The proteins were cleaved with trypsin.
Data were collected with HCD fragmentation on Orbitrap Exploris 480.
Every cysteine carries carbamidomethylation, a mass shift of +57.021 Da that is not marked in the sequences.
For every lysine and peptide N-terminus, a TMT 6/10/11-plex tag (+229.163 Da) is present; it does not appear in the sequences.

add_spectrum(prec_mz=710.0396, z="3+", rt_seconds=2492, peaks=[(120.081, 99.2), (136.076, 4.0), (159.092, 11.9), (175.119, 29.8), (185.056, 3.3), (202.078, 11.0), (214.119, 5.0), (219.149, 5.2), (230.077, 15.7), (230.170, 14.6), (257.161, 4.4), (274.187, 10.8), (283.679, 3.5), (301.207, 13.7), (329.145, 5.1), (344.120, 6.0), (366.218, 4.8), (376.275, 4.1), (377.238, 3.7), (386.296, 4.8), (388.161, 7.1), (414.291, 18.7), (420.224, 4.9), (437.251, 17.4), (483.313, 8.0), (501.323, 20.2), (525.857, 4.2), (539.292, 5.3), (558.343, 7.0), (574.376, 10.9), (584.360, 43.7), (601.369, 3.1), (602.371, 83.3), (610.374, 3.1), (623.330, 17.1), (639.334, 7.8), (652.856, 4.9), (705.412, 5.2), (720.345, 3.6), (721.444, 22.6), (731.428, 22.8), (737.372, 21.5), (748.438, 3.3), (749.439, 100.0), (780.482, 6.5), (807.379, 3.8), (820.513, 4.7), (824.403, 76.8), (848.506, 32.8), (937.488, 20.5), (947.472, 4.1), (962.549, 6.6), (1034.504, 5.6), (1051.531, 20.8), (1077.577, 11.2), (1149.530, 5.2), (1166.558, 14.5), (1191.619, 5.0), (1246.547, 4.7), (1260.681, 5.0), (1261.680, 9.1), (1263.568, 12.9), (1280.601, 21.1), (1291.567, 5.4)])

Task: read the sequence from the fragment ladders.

The neutral mass calculated from the precursor m/z 710.0396 and charge 3+ is 2127.097 Da.

y-ion series, C-terminus onward, starting at 19.018 (water plus a proton):
y1 175.119: +156.101 = R
y2 274.187: +99.068 = V
y3 437.251: +163.064 = Y
y4 623.330: +186.079 = W
y5 737.372: +114.042 = N
y6 824.403: +87.031 = S
y7 937.488: +113.085 = L/I
y8 1051.531: +114.043 = N
y9 1166.558: +115.027 = D
y10 1280.601: +114.043 = N
Remainder from the last y ion to MH+: 847.50 = a gap, not read here

The b ladder begins at 1.007 (a proton) and is read from the N-terminus:
b1 301.207: +300.200 = A with the terminal +229.16
b2 414.291: +113.084 = L/I
b3 501.323: +87.032 = S
b4 602.371: +101.048 = T
b5 749.439: +147.068 = F
b6 848.506: +99.067 = V
b7 962.549: +114.043 = N
b8 1077.577: +115.028 = D
b9 1191.619: +114.042 = N

So the match is AISTFVNDNLSNWYVR, and its mass works out to 2127.095 Da. The mass differences alone cannot distinguish L from I.

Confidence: very strong, 99%
Explained peaks: b5 (749.439); immonium F (120.081); b4 (602.371); y6 (824.403); b4-H2O (584.360); b6 (848.506); y1 (175.119); b5-H2O (731.428); a5 (721.444); y5 (737.372); y10 (1280.601); y8 (1051.531); y7 (937.488); b3 (501.323); b2 (414.291); y3 (437.251); y4 (623.330); internal ND (230.077); whole tag (230.170); y9 (1166.558); b1 (301.207); y10-NH3 (1263.568); immonium W (159.092); b8 (1077.577); a4 (574.376); y2 (274.187); b3-H2O (483.313); internal SNW (388.161); b7 (962.549); internal NDN (344.120); y8-NH3 (1034.504); y9-NH3 (1149.530); internal VND (329.145); b9 (1191.619); internal VN (214.119); y3-NH3 (420.224); a2 (386.296); a6 (820.513); y2-NH3 (257.161); immonium Y (136.076); y6-NH3 (807.379); y5-NH3 (720.345)